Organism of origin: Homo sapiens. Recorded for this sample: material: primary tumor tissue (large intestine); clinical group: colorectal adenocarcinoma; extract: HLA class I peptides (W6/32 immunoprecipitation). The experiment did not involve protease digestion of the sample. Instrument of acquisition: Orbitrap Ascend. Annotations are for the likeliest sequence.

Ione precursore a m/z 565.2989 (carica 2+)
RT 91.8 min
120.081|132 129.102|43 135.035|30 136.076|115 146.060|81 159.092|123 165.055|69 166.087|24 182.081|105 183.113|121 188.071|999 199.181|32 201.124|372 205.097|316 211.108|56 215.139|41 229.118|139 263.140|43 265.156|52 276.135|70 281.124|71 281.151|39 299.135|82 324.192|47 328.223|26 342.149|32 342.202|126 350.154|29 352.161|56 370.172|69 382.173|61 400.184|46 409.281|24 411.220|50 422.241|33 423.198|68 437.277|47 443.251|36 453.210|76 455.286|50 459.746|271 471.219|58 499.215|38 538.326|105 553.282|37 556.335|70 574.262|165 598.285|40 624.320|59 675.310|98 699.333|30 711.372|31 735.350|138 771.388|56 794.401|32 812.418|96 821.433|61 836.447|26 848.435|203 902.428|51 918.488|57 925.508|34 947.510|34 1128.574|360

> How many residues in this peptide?
The peptide has 10 residues.

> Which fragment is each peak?
ion	m/z
a2	201.124
y1	205.097
y5	574.262
b2	229.118
b3	342.202
imm W	159.092
b5-18	538.326
y6	675.310
internal PNS	299.135
internal PNS-18	281.124
y2	276.135
b5	556.335
internal PNSA	370.172
b2-18	211.108
b4	455.286
b3-18	324.192
b4-18	437.277
internal TPNS	400.184
b9	925.508
b8-18	836.447
internal IIT	328.223

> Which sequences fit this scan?
EVIITPNSAW
How sure: 99%

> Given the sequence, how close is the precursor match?
Against the calculated m/z of 565.2980, the error is +1.5 ppm.

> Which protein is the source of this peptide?
Golgi reassembly-stacking protein 2 (GORASP2, Q9H8Y8), residues 175 to 184.

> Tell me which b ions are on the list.
b2, b3, b4, b5 and b9.